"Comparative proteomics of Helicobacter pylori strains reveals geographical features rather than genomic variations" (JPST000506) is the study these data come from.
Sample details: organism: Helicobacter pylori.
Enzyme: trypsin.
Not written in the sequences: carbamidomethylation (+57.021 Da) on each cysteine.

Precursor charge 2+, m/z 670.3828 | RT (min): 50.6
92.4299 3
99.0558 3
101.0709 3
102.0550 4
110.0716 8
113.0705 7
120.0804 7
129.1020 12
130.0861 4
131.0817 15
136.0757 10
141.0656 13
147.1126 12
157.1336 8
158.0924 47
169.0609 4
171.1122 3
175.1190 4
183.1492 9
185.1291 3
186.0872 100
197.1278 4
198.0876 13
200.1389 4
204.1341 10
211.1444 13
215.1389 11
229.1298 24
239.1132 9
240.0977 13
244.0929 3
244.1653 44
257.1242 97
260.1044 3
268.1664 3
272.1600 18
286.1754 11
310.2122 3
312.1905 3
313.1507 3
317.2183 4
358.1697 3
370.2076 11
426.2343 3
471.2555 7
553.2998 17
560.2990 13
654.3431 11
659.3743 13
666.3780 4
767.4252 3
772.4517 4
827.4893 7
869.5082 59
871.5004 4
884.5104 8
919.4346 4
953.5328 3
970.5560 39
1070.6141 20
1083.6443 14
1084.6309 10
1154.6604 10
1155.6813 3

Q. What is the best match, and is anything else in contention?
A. NAAITPIVNEIGK
Reliability: confident

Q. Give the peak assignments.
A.
- y1 +K, 147.1126
- y2 +G, 204.1341
- y3 +I, 317.2183
- y5 +NE, 560.2990
- y6 +V, 659.3743
- y7 +I, 772.4517
- y8 +P, 869.5082
- y9 +T, 970.5560
- y10 +I, 1083.6443
- b2 +NA, 186.0872
- b3 +A, 257.1242
- b4 +I, 370.2076
- b5 +T, 471.2555
- y1-H2O, 129.1020
- y1-NH3, 130.0861
- y9-NH3, 953.5328
- b2-NH3, 169.0609
- b3-H2O, 239.1132
- b3-NH3, 240.0977
- a2, 158.0924
- a3, 229.1298
- internal-AI-CO, 157.1336
- internal-IG, 171.1122
- internal-PI-CO, 183.1492
- internal-AI, 185.1291
- internal-IT-H2O, 197.1278
- internal-PI, 211.1444
- internal-IT, 215.1389
- internal-NE, 244.0929
- internal-AIT-H2O, 268.1664
- internal-AIT, 286.1754
- internal-PIV, 310.2122
- internal-ITP, 312.1905
- internal-PIVNE, 553.2998
- internal-PIVNEI, 666.3780
- immonium E, 102.0550
- y10 M+1, 1084.6309

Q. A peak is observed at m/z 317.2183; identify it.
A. That's y3 at m/z 317.2183, in other words the last 3 residues (IGK), charge 1+.

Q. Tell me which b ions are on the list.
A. b2, b3, b4 and b5.